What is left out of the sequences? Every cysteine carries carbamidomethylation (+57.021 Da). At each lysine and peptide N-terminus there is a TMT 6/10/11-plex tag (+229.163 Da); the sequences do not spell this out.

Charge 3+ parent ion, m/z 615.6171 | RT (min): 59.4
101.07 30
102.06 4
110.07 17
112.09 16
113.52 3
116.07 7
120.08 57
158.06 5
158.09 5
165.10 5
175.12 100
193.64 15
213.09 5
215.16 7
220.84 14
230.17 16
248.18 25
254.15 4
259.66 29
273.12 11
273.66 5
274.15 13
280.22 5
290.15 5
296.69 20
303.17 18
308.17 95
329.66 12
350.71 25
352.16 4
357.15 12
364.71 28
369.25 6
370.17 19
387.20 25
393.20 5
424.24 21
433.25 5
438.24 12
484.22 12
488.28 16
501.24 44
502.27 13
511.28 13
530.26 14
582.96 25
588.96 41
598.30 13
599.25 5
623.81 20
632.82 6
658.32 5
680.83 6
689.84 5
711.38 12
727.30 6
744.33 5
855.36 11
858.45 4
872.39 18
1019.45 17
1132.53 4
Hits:
- RCS[Phospho]IFQQDNPDR: 0.99
Formula: C70[13C]4H119N23[15N]O27PS | Monoisotopic mass: 1843.8239 Da | Error: +3.0 ppm | Backbone bonds with an ion: 10 of 11 | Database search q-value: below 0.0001 | Protein match: C-C chemokine receptor type 5 (Ccr5, P51682) | Position in protein: 325-336 | Protein's organism: Mus musculus | Measured neutral mass: 1843.829 Da | Order not shown by the fragments: Q7-D8
Explained peaks: 101.07 (imm. Q) | 112.09 (imm. R-NH3) | 120.08 (imm. F) | 158.09 (y1-NH3) | 175.12 (y1) | 193.64 (b1 2+) | 213.09 (int(PD)) | 230.17 (tag ion) | 273.12 (y2-NH3) | 273.66 (b2 2+) | 290.15 (y2) | 308.17 (b3-H3PO4 2+) | 357.15 (b3 2+) | 364.71 (b4-H3PO4 2+) | 370.17 (y3-NH3) | 387.20 (y3) | 438.24 (b5-H3PO4 2+) | 484.22 (y4-NH3) | 501.24 (y4) | 502.27 (b6-H3PO4 2+) | 582.96 (precursor-H3PO4 3+) | 599.25 (y5-NH3) | 623.81 (b8-H3PO4 2+) | 680.83 (b9-H3PO4 2+) | 727.30 (y6-NH3) | 744.33 (y6) | 855.36 (y7-NH3) | 872.39 (y7) | 1019.45 (y8) | 1132.53 (y9)

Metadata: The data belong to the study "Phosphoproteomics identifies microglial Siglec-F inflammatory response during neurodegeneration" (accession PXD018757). This sample is of Mus musculus origin. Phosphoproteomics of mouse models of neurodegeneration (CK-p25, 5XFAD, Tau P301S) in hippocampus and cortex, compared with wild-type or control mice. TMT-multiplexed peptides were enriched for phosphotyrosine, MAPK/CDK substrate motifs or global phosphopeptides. Conditions of this sample: method: TMT labelled, phosphopeptide enrichment, LC-MS/MS. Proteins were digested with trypsin. Fragmentation by HCD.